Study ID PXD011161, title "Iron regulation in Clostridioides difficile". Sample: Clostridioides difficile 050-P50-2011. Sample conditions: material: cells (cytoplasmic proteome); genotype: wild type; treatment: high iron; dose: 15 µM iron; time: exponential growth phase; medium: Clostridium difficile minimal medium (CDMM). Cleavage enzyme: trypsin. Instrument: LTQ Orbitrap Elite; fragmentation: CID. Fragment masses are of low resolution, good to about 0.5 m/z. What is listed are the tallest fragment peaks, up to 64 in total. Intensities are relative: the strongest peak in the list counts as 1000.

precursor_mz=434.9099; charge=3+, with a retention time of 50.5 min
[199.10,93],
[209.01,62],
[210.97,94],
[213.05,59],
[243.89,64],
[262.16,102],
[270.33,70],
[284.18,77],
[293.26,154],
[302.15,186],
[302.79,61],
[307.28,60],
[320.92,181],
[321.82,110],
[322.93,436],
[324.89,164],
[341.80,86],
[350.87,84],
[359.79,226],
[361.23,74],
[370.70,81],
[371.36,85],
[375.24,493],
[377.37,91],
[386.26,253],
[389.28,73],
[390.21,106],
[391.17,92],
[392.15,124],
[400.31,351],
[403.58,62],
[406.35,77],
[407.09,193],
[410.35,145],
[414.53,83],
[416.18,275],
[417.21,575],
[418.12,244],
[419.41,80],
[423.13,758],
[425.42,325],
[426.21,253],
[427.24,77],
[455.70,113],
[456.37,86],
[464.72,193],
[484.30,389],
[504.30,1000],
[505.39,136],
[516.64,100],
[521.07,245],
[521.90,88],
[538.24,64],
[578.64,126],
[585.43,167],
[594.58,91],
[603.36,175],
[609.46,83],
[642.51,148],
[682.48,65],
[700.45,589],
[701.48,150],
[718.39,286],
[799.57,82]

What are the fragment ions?
y2 +DK = 262.16; y3 +L = 375.24; y4 +E = 504.30; y5 +V = 603.36; y5++ = 302.15; y6 +D = 718.39; y6++ = 359.79; y7++ +T = 410.35; b4 = 484.30; b5 +T = 585.43; b6 +D = 700.45; b7 +V = 799.57; b7++ = 400.31; b8++ +E = 464.72; b5-H2O++ = 284.18; b6-H2O = 682.48; b5++ or y5-H2O++ = 293.26; b6++ or y6-H2O++ = 350.87; y4 isotope = 505.39; b6 isotope = 701.48

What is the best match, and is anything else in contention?
#1 KLELTDVELDK: 0.99

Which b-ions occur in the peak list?
b4, b5, b6, b7 and b8.

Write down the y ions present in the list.
y2, y3, y4, y5, y6 and y7.

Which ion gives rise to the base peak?
Ion: y4. m/z: 504.30. Corresponds to the last 4 residues (ELDK), charge 1+.